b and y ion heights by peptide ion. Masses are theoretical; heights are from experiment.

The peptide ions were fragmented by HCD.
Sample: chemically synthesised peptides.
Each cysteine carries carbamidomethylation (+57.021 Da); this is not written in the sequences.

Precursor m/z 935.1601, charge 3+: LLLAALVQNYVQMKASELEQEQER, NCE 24
<peaks>
x=1105.0314 y=100 = y18++;
x=1055.4971 y=80 = y17++;
x=1161.5734 y=67 = y19++;
x=227.1754 y=63 = b2;
x=1197.0919 y=62 = y20++;
x=482.3337 y=51 = b5;
x=1232.6105 y=49 = y21++;
x=1289.1525 y=40 = y22++;
x=991.4678 y=37 = y16++;
x=340.2595 y=34 = b3;
x=595.4178 y=33 = b6;
x=411.2966 y=24 = b4;
x=694.4861 y=22 = b7;
x=803.3805 y=15 = y13++;
x=852.9147 y=13 = y14++;
x=934.4464 y=11 = y15++;
x=673.8309 y=11 = y11++;
x=818.3639 y=11 = y6;
x=739.3512 y=11 = y12++;
x=1218.5597 y=10 = y10;
x=1147.5226 y=10 = y9;
x=689.3213 y=8 = y5;
x=931.4479 y=8 = y7;
x=1060.4906 y=7 = y8;
x=1099.6510 y=6 = b10;
x=822.5447 y=6 = b8;
x=432.2201 y=5 = y3;
x=561.2627 y=4 = y4;
x=175.1190 y=4 = y1;
x=304.1616 y=3 = y2;
x=828.9789 y=3 = b15++;
x=1346.6547 y=3 = y11;
x=936.5877 y=2 = b9;
x=1345.6946 y=2 = y23++;
x=1326.7780 y=2 = b12;
x=1605.7537 y=2 = y13;
x=1477.6952 y=2 = y12;
x=1457.8185 y=2 = b13;
x=872.4949 y=1 = b16++
</peaks>

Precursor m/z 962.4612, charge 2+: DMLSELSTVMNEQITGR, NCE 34
<peaks>
x=247.0747 y=100 = b2;
x=948.4567 y=86 = y8;
x=175.1190 y=67 = y1;
x=360.1588 y=44 = b3;
x=333.1881 y=31 = y3;
x=817.4163 y=28 = y7;
x=232.1404 y=27 = y2;
x=703.3734 y=23 = y6;
x=574.3307 y=21 = y5;
x=446.2722 y=19 = y4;
x=447.1908 y=15 = b4;
x=576.2334 y=7 = b5;
x=689.3174 y=7 = b6
</peaks>

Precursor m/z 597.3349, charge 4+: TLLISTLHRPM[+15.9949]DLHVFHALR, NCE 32
<peaks>
x=215.1390 y=100 = b2;
x=649.3441 y=71 = y16+++;
x=973.5125 y=46 = y16++;
x=643.3674 y=43 = y5;
x=724.7335 y=43 = y18+++;
x=687.0388 y=41 = y17+++;
x=175.1190 y=38 = y1;
x=496.7931 y=33 = y8++;
x=822.9306 y=29 = y13++;
x=822.9481 y=29 = b14++;
x=742.4359 y=24 = y6;
x=440.2510 y=22 = y7++;
x=328.2231 y=18 = b3;
x=496.2990 y=11 = y4;
x=620.3334 y=10 = y15+++;
x=248.6532 y=6 = y4++;
x=288.2030 y=5 = y2;
x=359.2401 y=5 = y3
</peaks>

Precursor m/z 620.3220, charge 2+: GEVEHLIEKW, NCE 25
<peaks>
x=907.4520 y=100 = b8;
x=778.4094 y=64 = b7;
x=527.2900 y=62 = y8++;
x=665.3253 y=47 = b6;
x=205.0972 y=46 = y1;
x=1035.5470 y=41 = b9;
x=333.1921 y=37 = y2;
x=825.4617 y=27 = y6;
x=552.2413 y=26 = b5;
x=462.2347 y=23 = y3;
x=518.2771 y=21 = b9++;
x=187.0713 y=20 = b2;
x=954.5043 y=19 = y7;
x=1053.5728 y=19 = y8;
x=575.3188 y=19 = y4;
x=688.4028 y=17 = y5;
x=286.1397 y=13 = b3;
x=477.7558 y=12 = y7++;
x=413.2345 y=9 = y6++;
x=415.1823 y=7 = b4;
x=591.8113 y=6 = y9++
</peaks>

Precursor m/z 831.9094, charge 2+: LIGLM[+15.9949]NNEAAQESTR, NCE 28
<peaks>
x=1119.5026 y=100 = y10;
x=762.3741 y=94 = y7;
x=691.3369 y=84 = y6;
x=284.1969 y=74 = b3;
x=1266.5380 y=66 = y11;
x=1436.6434 y=56 = y13;
x=891.4166 y=56 = y8;
x=620.2998 y=55 = y5;
x=1005.4596 y=48 = y9;
x=363.1987 y=47 = y3;
x=492.2412 y=45 = y4;
x=227.1754 y=29 = b2;
x=718.8254 y=24 = y13++;
x=775.3674 y=22 = y14++;
x=633.7726 y=18 = y11++;
x=175.1190 y=14 = y1;
x=690.3146 y=12 = y12++;
x=276.1666 y=12 = y2;
x=397.2809 y=9 = b4;
x=544.3163 y=7 = b5;
x=901.4448 y=5 = b8;
x=1379.6219 y=5 = y12;
x=1043.5190 y=4 = b10;
x=1171.5776 y=4 = b11;
x=1300.6201 y=2 = b12;
x=972.4819 y=2 = b9
</peaks>

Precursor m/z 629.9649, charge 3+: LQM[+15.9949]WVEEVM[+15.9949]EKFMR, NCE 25
<peaks>
x=823.8724 y=100 = y12++;
x=750.3547 y=35 = y11++;
x=242.1499 y=32 = b2;
x=791.8677 y=22 = b12++;
x=607.7808 y=14 = y9++;
x=657.3151 y=10 = y10++;
x=453.2278 y=8 = y3;
x=887.9017 y=7 = y13++;
x=389.1853 y=6 = b3;
x=543.2595 y=3 = y8++;
x=175.1190 y=2 = y1
</peaks>

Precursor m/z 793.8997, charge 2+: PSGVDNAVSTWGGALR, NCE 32
<peaks>
x=847.4421 y=100 = y8;
x=946.5105 y=62 = y9;
x=175.1190 y=39 = y1;
x=242.1135 y=37 = b3;
x=1246.6174 y=36 = y12;
x=1131.5906 y=35 = y11;
x=456.2089 y=32 = b5;
x=341.1819 y=30 = b4;
x=185.0921 y=28 = b2;
x=1017.5476 y=27 = y10;
x=760.4100 y=25 = y7;
x=473.2831 y=25 = y5;
x=659.3624 y=24 = y6;
x=1489.7394 y=10 = y15;
x=1402.7074 y=10 = y14;
x=740.3574 y=9 = b8;
x=288.2030 y=9 = y2;
x=570.2518 y=8 = b6;
x=641.2889 y=8 = b7
</peaks>

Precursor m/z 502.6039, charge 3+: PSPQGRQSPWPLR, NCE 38
<peaks>
x=661.3598 y=100 = y11++;
x=175.1190 y=43 = y1;
x=704.8759 y=42 = y12++;
x=612.8334 y=24 = y10++;
x=185.0921 y=22 = b2;
x=385.2558 y=21 = y3;
x=548.8041 y=11 = y9++;
x=668.3879 y=9 = y5;
x=755.4199 y=9 = y6;
x=883.4785 y=6 = y7;
x=571.3351 y=4 = y4;
x=288.2030 y=4 = y2
</peaks>

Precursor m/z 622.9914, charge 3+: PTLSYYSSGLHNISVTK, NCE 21
<peaks>
x=834.9332 y=100 = y15++;
x=778.3912 y=66 = y14++;
x=885.4570 y=47 = y16++;
x=199.1077 y=43 = b2;
x=653.3435 y=28 = y12++;
x=734.8752 y=25 = y13++;
x=571.8118 y=10 = y11++;
x=312.1918 y=10 = b3;
x=399.2238 y=9 = b4;
x=248.1605 y=8 = y2;
x=399.7271 y=8 = y7++;
x=147.1128 y=8 = y1;
x=603.7931 y=7 = b11++;
x=798.4468 y=7 = y7;
x=562.2871 y=5 = b5;
x=434.2609 y=5 = y4;
x=528.2958 y=4 = y10++;
x=661.3879 y=4 = y6;
x=484.7798 y=4 = y9++;
x=717.3566 y=3 = b13++;
x=725.3505 y=3 = b6;
x=860.9307 y=3 = b16++;
x=968.5524 y=2 = y9;
x=660.8146 y=2 = b12++;
x=547.3450 y=2 = y5;
x=760.8726 y=2 = b14++;
x=956.4360 y=2 = b9;
x=1142.6165 y=2 = y11;
x=347.2289 y=2 = y3
</peaks>

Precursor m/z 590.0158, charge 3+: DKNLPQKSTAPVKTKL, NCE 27
<peaks>
x=649.3956 y=100 = y12++;
x=685.4607 y=76 = y6;
x=343.2340 y=51 = y6++;
x=762.9590 y=47 = y14++;
x=471.2562 y=41 = b4;
x=542.2933 y=39 = b10++;
x=244.1292 y=28 = b2;
x=705.9376 y=19 = y13++;
x=756.4978 y=17 = y7;
x=944.5775 y=14 = y9;
x=456.2509 y=12 = b8++;
x=754.9252 y=12 = b14++;
x=358.1721 y=11 = b3;
x=260.1969 y=11 = y2;
x=857.5455 y=11 = y8;
x=696.3675 y=9 = b6;
x=472.7924 y=9 = y9++;
x=1083.5793 y=9 = b10;
x=506.7747 y=9 = b9++;
x=378.7525 y=9 = y7++;
x=361.2445 y=8 = y3;
x=132.1019 y=8 = y1;
x=489.3395 y=8 = y4;
x=824.4625 y=8 = b7;
x=536.8398 y=7 = y10++;
x=568.3090 y=5 = b5;
x=704.4014 y=5 = b13++;
x=588.4079 y=4 = y5;
x=600.8691 y=3 = y11++;
x=1012.5422 y=2 = b9;
x=1072.6725 y=2 = y10
</peaks>

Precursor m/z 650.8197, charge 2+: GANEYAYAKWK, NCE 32
<peaks>
x=766.4246 y=100 = y6;
x=929.4880 y=90 = y7;
x=695.3875 y=59 = y5;
x=333.1921 y=59 = y2;
x=243.1088 y=43 = b3;
x=532.3242 y=39 = y4;
x=372.1514 y=33 = b4;
x=461.2871 y=31 = y3;
x=129.0659 y=29 = b2;
x=1058.5305 y=29 = y8;
x=147.1128 y=22 = y1;
x=586.7904 y=20 = y9++;
x=1172.5735 y=11 = y9;
x=622.3090 y=8 = y10++;
x=465.2476 y=8 = y7++;
x=535.2147 y=7 = b5;
x=1154.5265 y=7 = b10;
x=606.2518 y=7 = b6;
x=529.7689 y=4 = y8++;
x=769.3151 y=4 = b7;
x=840.3522 y=4 = b8;
x=383.7159 y=2 = y6++;
x=348.1974 y=1 = y5++
</peaks>